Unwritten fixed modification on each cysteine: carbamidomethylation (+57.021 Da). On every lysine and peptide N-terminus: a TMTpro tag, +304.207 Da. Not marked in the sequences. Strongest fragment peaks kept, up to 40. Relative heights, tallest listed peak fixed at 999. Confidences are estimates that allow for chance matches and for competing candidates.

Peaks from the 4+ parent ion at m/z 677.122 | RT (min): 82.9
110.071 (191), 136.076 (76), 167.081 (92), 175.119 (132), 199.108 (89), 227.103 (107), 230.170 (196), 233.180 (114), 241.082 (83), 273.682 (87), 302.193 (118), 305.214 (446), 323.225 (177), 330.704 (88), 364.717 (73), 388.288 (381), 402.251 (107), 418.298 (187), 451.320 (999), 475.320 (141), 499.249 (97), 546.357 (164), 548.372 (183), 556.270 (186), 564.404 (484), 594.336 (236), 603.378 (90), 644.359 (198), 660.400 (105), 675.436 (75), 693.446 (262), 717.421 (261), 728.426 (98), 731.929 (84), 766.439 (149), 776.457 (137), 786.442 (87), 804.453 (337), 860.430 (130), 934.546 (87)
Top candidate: LGAGGGSPEKS[Phospho]PSAQELK
Assignment confidence: fairly confident
Next best: LGAGGGSPEKSPS[Phospho]AQELK (doubtful)
The doubt is over which residue is modified.
PTMs: phosphorylation on S11 | Molecular formula: C96[13C]21H197N24[15N]6O39P | Theoretical neutral mass: 2704.4618 Da | Explained intensity: 59% | Bond coverage: 11 of 17 | Organism: Homo sapiens | Observed mass: 2704.459 Da | Stretches of unproven order: P8-K10, S11-Q15
Explained peaks for the first candidate: 199.108 int PE-CO, 227.103 int PE, 305.214 whole tag, 402.251 y4-H2O++, 418.298 b1, 451.320 y1, 475.320 b2, 546.357 b3, 564.404 y2, 603.378 b4, 660.400 b5, 675.436 y3-H2O, 693.446 y3, 717.421 b6, 731.929 b10++, 766.439 b11-H3PO4++, 776.457 a7, 786.442 b7-H2O, 804.453 b7

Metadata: The sample is from Homo sapiens. Experimental condition: material: cortical organoids. Digestion was done with trypsin. The fragmentation method was HCD, and the measurements were made on Orbitrap Fusion Lumos.